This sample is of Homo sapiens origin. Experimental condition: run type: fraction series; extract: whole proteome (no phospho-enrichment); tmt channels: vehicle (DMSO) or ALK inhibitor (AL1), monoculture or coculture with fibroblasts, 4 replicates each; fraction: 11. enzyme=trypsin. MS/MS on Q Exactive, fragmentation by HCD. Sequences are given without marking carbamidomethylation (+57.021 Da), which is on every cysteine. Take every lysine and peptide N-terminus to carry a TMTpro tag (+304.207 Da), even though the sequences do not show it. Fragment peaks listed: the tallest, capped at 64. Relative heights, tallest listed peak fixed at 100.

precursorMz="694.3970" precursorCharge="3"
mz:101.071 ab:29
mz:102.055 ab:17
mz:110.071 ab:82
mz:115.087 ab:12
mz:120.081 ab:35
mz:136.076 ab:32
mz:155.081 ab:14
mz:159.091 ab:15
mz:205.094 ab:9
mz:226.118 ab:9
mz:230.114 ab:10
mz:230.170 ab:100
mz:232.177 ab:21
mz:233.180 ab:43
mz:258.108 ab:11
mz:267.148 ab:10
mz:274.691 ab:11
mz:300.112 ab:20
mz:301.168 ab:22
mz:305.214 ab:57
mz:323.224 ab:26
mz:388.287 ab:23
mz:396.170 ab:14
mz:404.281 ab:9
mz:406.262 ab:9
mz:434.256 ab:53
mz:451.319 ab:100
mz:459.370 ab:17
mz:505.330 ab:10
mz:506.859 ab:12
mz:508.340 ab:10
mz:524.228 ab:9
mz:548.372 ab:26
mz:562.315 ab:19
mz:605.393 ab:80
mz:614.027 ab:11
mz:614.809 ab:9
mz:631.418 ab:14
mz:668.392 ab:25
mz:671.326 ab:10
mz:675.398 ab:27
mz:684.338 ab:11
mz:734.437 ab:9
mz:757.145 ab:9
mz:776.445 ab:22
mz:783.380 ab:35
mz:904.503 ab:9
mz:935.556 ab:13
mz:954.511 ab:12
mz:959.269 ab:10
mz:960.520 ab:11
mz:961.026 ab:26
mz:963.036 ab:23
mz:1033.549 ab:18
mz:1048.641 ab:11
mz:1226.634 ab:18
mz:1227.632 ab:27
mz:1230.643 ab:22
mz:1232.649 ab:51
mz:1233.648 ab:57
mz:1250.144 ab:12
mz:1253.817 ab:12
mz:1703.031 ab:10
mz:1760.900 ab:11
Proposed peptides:
1) EQLTQELQEARK, probability 0.99
Mods: only the fixed ones; Monoisotopic mass: 2080.1774 Da; Precursor mass error: -3.9 ppm; Cleavages seen: 8 of 11; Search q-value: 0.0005; Protein match: GRIP1-associated protein 1 (GRIPAP1, Q4V328); Taxon: Homo sapiens
Matched peaks: 451.319 = y1, 935.556 = y5, 1048.641 = y6, 434.256 = b1, 562.315 = b2, 675.398 = b3, 776.445 = b4, 904.503 = b5, 1033.549 = b6, 406.262 = a1, 101.071 = immonium Q, 102.055 = immonium E, 305.214 = tag ion